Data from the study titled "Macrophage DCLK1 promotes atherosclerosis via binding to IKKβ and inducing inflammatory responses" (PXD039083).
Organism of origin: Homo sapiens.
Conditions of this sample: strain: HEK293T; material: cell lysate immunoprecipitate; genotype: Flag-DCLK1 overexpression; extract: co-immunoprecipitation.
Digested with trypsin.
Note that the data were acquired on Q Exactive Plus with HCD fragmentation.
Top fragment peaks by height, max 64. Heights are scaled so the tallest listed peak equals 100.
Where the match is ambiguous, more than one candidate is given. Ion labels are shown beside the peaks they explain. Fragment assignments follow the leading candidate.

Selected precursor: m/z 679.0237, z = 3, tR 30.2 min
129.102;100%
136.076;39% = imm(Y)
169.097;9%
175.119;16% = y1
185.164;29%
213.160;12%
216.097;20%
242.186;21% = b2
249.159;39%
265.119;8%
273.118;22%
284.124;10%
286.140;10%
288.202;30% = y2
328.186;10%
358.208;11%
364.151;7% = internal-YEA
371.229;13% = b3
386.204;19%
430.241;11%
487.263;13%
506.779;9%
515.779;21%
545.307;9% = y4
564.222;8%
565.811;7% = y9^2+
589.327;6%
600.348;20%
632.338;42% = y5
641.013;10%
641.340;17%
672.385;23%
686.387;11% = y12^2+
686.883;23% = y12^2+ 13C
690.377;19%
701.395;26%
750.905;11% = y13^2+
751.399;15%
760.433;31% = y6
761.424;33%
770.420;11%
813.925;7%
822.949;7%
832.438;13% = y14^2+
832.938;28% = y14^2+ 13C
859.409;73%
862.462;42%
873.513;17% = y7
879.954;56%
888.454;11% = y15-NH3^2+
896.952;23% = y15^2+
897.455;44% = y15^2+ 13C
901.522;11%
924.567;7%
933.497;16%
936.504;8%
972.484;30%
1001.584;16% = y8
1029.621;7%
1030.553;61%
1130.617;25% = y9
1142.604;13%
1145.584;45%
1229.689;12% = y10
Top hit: LKEYEAAVEQLKSEQIR isolated at M+1 - 0.75